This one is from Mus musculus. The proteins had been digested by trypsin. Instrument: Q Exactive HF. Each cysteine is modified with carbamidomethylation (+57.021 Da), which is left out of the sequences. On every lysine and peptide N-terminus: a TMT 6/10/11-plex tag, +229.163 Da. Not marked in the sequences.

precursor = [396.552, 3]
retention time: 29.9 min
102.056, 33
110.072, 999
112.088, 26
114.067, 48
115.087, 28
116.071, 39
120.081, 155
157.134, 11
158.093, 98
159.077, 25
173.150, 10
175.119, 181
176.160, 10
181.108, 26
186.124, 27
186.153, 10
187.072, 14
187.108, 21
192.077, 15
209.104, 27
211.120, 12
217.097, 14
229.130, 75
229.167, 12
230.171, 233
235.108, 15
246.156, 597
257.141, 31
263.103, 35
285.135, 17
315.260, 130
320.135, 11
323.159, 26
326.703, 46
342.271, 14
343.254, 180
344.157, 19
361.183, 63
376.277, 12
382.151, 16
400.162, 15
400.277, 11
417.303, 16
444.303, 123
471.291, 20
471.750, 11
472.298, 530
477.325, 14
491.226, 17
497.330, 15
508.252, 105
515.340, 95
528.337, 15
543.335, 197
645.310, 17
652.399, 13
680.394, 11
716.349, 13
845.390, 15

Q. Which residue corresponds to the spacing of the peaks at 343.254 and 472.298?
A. Spacing 129.044 -> glutamate (E), residue mass 129.043.

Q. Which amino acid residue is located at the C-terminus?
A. R (arginine).

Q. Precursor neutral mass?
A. Evaluating 3 × (m/z − 1.00728) gives 1186.634 Da.

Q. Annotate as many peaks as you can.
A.
175.119 y1
246.156 y2
361.183 y3
508.252 y4
645.310 y5
323.159 y5++
716.349 y6
845.390 y7
343.254 b1
472.298 b2
543.335 b3
680.394 b4
471.750 b6++
158.093 y1-NH3
229.130 y2-NH3
344.157 y3-NH3
491.226 y4-NH3
315.260 a1
444.303 a2
515.340 a3
652.399 a4
159.077 int. DA-CO
181.108 int. AH-CO
187.072 int. DA
209.104 int. AH
235.108 int. FD-CO
257.141 int. HF-CO
263.103 int. FD
285.135 int. HF
400.162 int. HFD
102.056 imm E
110.072 imm H
112.088 imm R-NH3
120.081 imm F
230.171 intact tag

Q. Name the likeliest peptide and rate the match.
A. IEAHFDAR
Probability: 99%